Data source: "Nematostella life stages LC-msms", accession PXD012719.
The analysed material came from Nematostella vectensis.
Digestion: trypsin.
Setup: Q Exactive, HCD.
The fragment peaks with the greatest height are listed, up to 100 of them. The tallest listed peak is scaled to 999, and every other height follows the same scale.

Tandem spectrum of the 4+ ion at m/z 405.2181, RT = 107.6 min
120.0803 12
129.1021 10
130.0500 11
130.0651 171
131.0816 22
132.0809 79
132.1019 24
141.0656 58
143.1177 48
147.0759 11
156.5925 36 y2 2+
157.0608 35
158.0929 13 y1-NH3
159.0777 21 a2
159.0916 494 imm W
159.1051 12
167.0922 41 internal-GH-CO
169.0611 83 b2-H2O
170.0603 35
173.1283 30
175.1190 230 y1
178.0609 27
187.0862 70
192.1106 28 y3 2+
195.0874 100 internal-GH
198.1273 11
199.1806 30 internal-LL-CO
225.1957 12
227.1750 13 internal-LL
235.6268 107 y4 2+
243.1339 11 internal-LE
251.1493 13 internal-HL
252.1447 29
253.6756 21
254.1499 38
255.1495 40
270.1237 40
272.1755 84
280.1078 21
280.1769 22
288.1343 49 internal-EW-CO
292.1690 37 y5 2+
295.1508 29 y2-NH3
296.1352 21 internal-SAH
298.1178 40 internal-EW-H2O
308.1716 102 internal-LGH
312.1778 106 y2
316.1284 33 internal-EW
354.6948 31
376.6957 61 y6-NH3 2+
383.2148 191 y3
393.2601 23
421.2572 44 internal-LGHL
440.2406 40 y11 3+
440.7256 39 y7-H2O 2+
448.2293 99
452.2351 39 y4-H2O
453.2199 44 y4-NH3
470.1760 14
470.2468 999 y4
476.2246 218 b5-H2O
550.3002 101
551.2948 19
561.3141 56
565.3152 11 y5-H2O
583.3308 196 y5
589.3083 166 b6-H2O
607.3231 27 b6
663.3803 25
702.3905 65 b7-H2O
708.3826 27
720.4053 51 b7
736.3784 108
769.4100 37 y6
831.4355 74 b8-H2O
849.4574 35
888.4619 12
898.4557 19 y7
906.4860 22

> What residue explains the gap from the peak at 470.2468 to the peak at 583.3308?
The residue mass of leucine or isoleucine (L/I) is 113.0841, which matches the gap of 113.0840.

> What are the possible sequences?
1. EGLGHLLEWISAHR, probability 99%

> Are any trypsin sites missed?
No, none.